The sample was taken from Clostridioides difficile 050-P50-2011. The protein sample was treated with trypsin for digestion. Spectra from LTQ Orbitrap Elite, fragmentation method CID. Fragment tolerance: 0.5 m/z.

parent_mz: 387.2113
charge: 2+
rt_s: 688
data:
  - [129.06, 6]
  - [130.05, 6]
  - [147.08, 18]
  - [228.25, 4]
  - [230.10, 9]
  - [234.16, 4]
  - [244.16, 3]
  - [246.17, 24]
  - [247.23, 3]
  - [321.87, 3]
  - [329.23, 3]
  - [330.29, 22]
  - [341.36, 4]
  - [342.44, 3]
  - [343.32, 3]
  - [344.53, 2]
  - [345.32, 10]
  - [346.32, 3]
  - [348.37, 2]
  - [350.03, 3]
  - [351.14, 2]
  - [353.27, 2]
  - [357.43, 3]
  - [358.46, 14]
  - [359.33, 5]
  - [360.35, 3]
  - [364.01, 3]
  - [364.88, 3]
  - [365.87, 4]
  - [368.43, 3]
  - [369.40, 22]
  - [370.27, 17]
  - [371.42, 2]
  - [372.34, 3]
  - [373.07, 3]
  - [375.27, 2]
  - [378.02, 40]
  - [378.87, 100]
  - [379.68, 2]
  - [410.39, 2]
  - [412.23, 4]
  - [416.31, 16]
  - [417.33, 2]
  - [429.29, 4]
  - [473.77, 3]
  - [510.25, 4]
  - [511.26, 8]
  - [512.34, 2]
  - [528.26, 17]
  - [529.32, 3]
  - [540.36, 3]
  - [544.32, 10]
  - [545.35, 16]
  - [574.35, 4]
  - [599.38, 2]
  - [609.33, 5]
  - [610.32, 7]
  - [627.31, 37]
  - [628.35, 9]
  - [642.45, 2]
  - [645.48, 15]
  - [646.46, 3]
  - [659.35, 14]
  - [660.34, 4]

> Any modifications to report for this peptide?
No, there is none to report.

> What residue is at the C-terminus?
The residue is lysine (K).

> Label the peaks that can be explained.
147.08 is y1 +K; 246.17 is y2 +V; 345.32 is y3 +V; 416.31 is y4 +A; 544.32 is y5 +Q; 659.35 is y6 +D; 330.29 is y6^2+; 230.10 is b3 +GGD; 528.26 is b6 +QAV; 627.31 is b7 +V; 129.06 is y1-H2O; 412.23 is b5-NH3; 510.25 is b6-H2O; 511.26 is b6-NH3; 609.33 is b7-H2O; 610.32 is b7-NH3; 378.02 is p-H2O^2+; 417.33 is y4 13C; 512.34 is b6-NH3 13C; 529.32 is b6 13C; 628.35 is b7 13C; 660.34 is y6 13C

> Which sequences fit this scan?
GGDQAVVK, high, 99%

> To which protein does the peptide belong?
Cyclic-di-AMP phosphodiesterase (SAMEA1710456_01859, A0AAX3GZX6), residues 305 to 312; the same sequence is also encoded elsewhere (other genes: 1).

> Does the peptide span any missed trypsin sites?
Zero missed sites.